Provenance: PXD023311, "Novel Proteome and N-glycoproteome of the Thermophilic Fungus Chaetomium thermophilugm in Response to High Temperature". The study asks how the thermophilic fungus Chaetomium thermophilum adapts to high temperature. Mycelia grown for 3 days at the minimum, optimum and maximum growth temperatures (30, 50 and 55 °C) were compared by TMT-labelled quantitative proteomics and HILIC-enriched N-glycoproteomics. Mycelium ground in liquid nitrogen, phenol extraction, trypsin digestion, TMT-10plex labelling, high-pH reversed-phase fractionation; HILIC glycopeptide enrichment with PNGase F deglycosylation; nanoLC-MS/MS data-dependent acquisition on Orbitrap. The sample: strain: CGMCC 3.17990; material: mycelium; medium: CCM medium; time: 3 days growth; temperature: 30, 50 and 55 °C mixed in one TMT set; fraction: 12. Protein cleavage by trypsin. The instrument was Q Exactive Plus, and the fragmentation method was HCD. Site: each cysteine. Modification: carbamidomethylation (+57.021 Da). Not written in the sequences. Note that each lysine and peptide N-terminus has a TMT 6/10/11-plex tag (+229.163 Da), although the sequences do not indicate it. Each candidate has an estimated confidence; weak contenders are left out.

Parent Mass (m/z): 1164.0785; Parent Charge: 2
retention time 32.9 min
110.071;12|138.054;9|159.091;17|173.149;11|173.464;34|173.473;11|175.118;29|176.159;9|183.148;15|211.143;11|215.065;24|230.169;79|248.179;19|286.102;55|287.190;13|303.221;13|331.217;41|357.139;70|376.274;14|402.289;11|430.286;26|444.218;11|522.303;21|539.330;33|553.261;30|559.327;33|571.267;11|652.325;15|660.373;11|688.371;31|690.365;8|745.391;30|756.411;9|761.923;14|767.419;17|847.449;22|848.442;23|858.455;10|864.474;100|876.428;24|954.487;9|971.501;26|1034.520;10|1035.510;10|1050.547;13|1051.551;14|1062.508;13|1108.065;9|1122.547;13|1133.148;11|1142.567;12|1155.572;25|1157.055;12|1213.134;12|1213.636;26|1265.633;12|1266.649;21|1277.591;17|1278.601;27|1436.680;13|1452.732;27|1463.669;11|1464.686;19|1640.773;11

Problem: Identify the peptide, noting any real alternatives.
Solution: TVEEGMWTNWPPMPGPIR - 0.99

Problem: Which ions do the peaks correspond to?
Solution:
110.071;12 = none|138.054;9 = none|159.091;17 = Imm-W|173.149;11 = none|173.464;34 = none|173.473;11 = none|175.118;29 = y1+|176.159;9 = none|183.148;15 = int(PI-CO)|211.143;11 = int(PI)|215.065;24 = none|230.169;79 = cleaved tag|248.179;19 = none|286.102;55 = none|287.190;13 = none|303.221;13 = a1+|331.217;41 = b1+|357.139;70 = none|376.274;14 = none|402.289;11 = a2+|430.286;26 = b2+|444.218;11 = none|522.303;21 = y5-NH3+|539.330;33 = y5+|553.261;30 = none|559.327;33 = b3+|571.267;11 = none|652.325;15 = none|660.373;11 = a4+|688.371;31 = b4+|690.365;8 = none|745.391;30 = b5+|756.411;9 = none|761.923;14 = none|767.419;17 = y7+|847.449;22 = y8-NH3+|848.442;23 = none|858.455;10 = none|864.474;100 = y8+|876.428;24 = b6+|954.487;9 = none|971.501;26 = none|1034.520;10 = a7+|1035.510;10 = none|1050.547;13 = y9+|1051.551;14 = y9+ 13C|1062.508;13 = b7+|1108.065;9 = none|1122.547;13 = none|1133.148;11 = none|1142.567;12 = none|1155.572;25 = p-NH3++|1157.055;12 = none|1213.134;12 = none|1213.636;26 = none|1265.633;12 = y11+|1266.649;21 = none|1277.591;17 = b9+|1278.601;27 = b9+ 13C|1436.680;13 = none|1452.732;27 = none|1463.669;11 = b10+|1464.686;19 = none|1640.773;11 = b12-NH3+

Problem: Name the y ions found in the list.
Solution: y1, y5, y7, y8, y9 and y11.

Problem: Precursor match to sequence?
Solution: The error is -0.7 ppm, given a calculated m/z of 1164.0793.

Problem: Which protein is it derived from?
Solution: Hemerythrin-like domain-containing protein (CTHT_0055400, G0SC01, Chaetomium thermophilum), residues 243 to 260.

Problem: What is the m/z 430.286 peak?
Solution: Identity of m/z 430.286: b2+ - the first 2 residues (TV), charge 1+.